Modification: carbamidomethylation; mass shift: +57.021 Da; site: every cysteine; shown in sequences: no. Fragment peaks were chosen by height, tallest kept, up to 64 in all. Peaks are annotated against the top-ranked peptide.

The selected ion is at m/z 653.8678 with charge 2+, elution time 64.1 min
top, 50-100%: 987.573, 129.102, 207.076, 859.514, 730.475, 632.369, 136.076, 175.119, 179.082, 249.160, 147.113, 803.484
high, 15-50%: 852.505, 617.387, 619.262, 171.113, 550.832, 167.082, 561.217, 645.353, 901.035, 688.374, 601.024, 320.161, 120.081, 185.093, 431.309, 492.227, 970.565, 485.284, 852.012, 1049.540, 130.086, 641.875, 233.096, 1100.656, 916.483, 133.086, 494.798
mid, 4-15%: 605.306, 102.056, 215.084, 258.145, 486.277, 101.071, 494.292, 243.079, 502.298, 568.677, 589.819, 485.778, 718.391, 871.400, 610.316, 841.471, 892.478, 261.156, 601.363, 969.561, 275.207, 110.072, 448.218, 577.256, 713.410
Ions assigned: 147.11 = y1 +K, 275.21 = y2 +K, 431.31 = y3 +R, 617.39 = y4 +W, 730.48 = y5 +L, 859.51 = y6 +E, 987.57 = y7 +Q, 494.29 = y7++, 1100.66 = y8 +I, 550.83 = y8++, 207.08 = b1 +[Carbamyl]-Y, 320.16 = b2 +I, 448.22 = b3 +Q, 577.26 = b4 +E, 129.10 = y1-H2O, 130.09 = y1-NH3, 969.56 = y7-H2O, 485.28 = y7-H2O++, 485.78 = y7-NH3++, 179.08 = a1, 645.35 = parent-NH3++, 101.07 = imm Q, 102.06 = imm E, 136.08 = imm Y, 486.28 = y7-NH3++ isotope, 494.80 = y7++ isotope
Proposed peptides:
#1 [Carbamyl]-YIQELWRKK 99%
Calculated mass: 1305.7194 Da
Error: +1.3 ppm
Bonds covered: 8 of 8

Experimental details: Taxon: Homo sapiens. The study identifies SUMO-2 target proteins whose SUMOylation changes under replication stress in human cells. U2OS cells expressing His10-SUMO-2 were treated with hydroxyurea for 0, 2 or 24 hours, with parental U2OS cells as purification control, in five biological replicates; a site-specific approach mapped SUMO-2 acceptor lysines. Sample details: strain: U2OS; extract: His10-SUMO-2 conjugate purification (denaturing). Peptides were generated by digestion with trypsin. MS2 fragmentation method: HCD.